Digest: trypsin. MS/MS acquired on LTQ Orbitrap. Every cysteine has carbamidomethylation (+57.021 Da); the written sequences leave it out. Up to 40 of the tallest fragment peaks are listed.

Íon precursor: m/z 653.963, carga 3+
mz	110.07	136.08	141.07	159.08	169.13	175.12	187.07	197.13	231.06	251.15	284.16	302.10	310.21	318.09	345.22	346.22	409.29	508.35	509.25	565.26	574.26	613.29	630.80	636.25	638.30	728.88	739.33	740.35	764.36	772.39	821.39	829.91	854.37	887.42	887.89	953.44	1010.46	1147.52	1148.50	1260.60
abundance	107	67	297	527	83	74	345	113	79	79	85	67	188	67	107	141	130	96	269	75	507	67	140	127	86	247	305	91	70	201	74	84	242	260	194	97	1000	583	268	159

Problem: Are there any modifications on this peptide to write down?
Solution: None.

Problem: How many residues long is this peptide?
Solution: It contains 18 residues.

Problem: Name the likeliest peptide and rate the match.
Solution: {"GEDDSPVLHGVDTEGYNR": 0.99}

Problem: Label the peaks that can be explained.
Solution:
- y1+, 175.12
- y4+, 509.25
- y5+, 638.30
- y6+, 739.33
- y7+, 854.37
- y8+, 953.44
- y9+, 1010.46
- y10+, 1147.52
- y10++, 574.26
- y11+, 1260.60
- y11++, 630.80
- y13++, 728.88
- y14++, 772.39
- y15++, 829.91
- y16++, 887.42
- b2+, 187.07
- b3+, 302.10
- y10-H2O++, 565.26
- y15-NH3++, 821.39
- a2+, 159.08
- int. PV-CO, 169.13
- int. PV, 197.13
- int. DD, 231.06
- int. LH, 251.15
- int. SPV, 284.16
- immonium H, 110.07
- immonium Y, 136.08

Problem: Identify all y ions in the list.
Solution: y1, y4, y5, y6, y7, y8, y9, y10, y11, y13, y14, y15 and y16.

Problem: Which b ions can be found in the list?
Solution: b2 and b3.